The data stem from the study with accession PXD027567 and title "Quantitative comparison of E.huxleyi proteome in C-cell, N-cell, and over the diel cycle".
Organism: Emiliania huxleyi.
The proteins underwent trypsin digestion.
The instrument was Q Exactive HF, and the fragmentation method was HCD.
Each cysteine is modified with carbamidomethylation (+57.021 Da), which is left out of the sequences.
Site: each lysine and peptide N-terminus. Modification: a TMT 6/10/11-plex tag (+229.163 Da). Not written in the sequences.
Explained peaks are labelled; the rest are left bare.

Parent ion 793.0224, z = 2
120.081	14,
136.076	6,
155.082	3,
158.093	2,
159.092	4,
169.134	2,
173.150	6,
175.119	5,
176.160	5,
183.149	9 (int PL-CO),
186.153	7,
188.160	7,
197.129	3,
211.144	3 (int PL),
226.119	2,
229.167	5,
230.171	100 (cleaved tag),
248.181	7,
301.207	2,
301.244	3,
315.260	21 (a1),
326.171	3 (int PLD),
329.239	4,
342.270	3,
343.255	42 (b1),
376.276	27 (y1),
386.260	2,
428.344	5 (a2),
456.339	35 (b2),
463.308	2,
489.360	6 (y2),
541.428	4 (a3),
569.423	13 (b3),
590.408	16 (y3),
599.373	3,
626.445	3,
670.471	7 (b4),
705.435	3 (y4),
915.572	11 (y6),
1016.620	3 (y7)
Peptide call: ILITPLDTLK
ID confidence: 99%
Competing matches: none in contention
PTMs: only the fixed ones; Chemical formula: C69[13C]8H135N13[15N]2O19; Theoretical neutral mass: 1584.0268 Da; Mass error: +2.2 ppm; Bonds covered: 8 of 9